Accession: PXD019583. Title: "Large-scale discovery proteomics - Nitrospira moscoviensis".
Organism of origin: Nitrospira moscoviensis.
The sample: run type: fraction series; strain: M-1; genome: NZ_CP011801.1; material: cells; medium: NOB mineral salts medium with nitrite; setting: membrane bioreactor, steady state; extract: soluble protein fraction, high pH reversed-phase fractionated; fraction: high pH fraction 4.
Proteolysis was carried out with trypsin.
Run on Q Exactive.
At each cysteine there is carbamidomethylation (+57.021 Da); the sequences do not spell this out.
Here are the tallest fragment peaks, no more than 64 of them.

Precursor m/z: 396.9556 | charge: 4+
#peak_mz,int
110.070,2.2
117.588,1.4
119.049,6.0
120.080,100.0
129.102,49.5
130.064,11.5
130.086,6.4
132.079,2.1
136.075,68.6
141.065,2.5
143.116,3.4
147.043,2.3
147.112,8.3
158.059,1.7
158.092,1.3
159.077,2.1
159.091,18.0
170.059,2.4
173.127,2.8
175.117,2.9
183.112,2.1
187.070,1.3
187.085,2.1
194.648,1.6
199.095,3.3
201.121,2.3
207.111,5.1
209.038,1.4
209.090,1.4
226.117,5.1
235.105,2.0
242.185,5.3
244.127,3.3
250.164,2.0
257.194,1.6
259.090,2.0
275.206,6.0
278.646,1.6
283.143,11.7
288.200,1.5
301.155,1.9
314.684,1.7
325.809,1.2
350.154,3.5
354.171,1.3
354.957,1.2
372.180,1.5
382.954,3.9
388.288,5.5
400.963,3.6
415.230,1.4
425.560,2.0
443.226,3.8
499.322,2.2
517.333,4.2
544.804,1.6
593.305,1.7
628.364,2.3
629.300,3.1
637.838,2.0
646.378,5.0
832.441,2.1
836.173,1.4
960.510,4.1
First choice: FYADKGAWEELKK (99%)
Modifications: none
Error: -3.2 ppm
Intensity explained: 77%
Protein match: Uncharacterized protein (NITMOv2_4475, A0A0K2GIZ3)
Location: 87-99
Measured neutral mass: 1583.793 Da
Stretches of unproven order: F1-Y2, A3-D4, G6-W8
Assigned peaks:
147.112,y1 +K
275.206,y2 +K
388.288,y3 +L
194.648,y3++
517.333,y4 +E
646.378,y5 +E
960.510,y8 +GAW
544.804,y9++ +K
637.838,y11++ +AD
425.560,y11+++
129.102,y1-H2O
130.086,y1-NH3
257.194,y2-H2O
499.322,y4-H2O
250.164,y4-H2O++
628.364,y5-H2O
314.684,y5-H2O++
283.143,a2
159.077,int. AD-CO
187.070,int. AD
207.111,int. YA-CO
235.105,int. YA
242.185,int. LK
244.127,int. DK
259.090,int. EE
120.080,imm(F)
136.075,imm(Y)
159.091,imm(W)